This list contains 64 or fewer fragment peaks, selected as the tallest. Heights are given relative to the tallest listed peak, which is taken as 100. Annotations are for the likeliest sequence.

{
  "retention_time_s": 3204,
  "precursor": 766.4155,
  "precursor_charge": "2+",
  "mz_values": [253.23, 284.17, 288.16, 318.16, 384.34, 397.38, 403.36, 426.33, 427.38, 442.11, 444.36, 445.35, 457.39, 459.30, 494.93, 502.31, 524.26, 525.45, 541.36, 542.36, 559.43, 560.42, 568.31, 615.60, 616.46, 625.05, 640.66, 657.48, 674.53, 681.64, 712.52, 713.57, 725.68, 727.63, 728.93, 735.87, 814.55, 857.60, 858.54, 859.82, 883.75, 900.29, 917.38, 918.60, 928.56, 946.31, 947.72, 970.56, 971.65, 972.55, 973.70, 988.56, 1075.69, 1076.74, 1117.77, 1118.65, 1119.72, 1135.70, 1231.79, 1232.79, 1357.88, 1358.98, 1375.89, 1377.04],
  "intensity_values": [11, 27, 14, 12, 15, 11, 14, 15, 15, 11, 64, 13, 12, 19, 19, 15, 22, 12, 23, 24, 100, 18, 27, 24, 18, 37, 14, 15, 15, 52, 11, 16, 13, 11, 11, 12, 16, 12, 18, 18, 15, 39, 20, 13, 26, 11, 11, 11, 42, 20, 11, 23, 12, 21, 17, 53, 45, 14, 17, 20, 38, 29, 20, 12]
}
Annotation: 284.17: b3+; 397.38: b4+; 426.33: y3-H2O+; 427.38: y3-NH3+; 444.36: y3+; 445.35: y3+ M+1; 459.30: y7++; 494.93: y8++; 541.36: y4-H2O+; 542.36: y4-NH3+; 559.43: y4+; 560.42: y4+ M+1; 568.31: y9++; 615.60: b6+; 625.05: y10++; 657.48: y5-NH3+; 674.53: y5+; 681.64: y11++; 712.52: b7-NH3+; 858.54: b8+; 917.38: y7+; 970.56: y8-H2O+; 988.56: y8+; 1135.70: y9+; 1357.88: b12+; 1358.98: b12+ M+1
Likeliest peptide: GIIIFANEDDIRR
ID confidence: 0.99
Formula: C67H110N20O21
Theoretical neutral mass: 1530.8154 Da
Precursor mass error: +0.7 ppm
Backbone bonds with an ion: 9 of 12
Observed mass: 1530.816 Da
Order taken from the database: G1-I2, N7-E8, I11-R12

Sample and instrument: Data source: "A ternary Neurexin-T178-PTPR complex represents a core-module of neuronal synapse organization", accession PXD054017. The study covers Mus musculus and Rattus norvegicus. Experimental condition: material: brain membrane fraction; treatment: affinity purification with anti-GRM4; method: Orbitrap Elite, CID top10. Enzyme: trypsin. Precursor fragmentation: CID. Fragment masses are of low resolution, good to about 0.5 m/z.